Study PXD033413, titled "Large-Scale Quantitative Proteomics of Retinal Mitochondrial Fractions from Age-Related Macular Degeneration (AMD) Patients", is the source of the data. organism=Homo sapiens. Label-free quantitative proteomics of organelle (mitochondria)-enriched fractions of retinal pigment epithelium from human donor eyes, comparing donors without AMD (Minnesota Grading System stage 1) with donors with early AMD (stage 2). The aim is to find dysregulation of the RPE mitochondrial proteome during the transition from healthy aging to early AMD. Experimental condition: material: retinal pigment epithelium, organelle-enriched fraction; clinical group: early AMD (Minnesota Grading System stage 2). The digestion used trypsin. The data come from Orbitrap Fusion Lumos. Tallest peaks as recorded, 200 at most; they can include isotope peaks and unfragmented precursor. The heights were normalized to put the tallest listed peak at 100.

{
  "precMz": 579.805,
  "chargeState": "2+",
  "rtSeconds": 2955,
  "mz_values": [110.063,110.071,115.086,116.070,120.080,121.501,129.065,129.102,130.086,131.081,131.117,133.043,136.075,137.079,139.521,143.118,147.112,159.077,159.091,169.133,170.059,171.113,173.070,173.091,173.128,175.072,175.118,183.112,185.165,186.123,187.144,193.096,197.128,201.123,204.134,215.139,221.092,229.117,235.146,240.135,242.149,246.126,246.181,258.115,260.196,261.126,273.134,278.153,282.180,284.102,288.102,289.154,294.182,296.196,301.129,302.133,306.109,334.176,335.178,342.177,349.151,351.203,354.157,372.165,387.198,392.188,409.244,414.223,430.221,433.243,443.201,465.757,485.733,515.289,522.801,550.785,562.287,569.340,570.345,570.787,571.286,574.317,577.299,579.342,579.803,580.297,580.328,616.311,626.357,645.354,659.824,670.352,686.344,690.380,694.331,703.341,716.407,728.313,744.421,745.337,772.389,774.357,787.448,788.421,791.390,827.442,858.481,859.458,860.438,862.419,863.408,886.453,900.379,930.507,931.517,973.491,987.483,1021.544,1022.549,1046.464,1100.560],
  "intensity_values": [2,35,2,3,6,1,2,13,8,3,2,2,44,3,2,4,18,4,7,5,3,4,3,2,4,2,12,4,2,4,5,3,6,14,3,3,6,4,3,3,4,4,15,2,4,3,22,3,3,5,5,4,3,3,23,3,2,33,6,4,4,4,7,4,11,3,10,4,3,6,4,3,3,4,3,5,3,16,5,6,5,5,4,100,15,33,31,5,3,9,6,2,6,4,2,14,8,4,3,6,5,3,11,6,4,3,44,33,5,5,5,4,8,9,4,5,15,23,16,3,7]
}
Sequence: HYAAFPLPSR [very high]
Matched intensity: 31%
Cleavages seen: 6 of 9
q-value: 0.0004
Organism: Homo sapiens
Measured neutral mass: 1157.595 Da
Order not shown by the fragments: P6-S9
Fragment ions: 110.07 is imm. H, 120.08 is imm. F, 136.08 is imm. Y, 137.08 is imm. Y 13C, 175.12 is y1, 273.13 is a2, 301.13 is b2, 302.13 is b2 13C, 342.18 is y3-NH3, 354.16 is b3-H2O, 372.17 is b3, 443.20 is b4, 569.34 is y5, 570.35 is y5 13C, 579.80 is precursor++, 716.41 is y6, 787.45 is y7, 858.48 is y8, 1021.54 is y9, 1022.55 is y9 13C
Another precursor seems to contribute: YGISSMIQSQEKPDR/3 at m/z 580.28, with 221.09 is b2, 334.18 is b3, 387.20 is y3, 515.29 is y4, 772.39 is y6, 987.48 is y8, 1100.56 is y9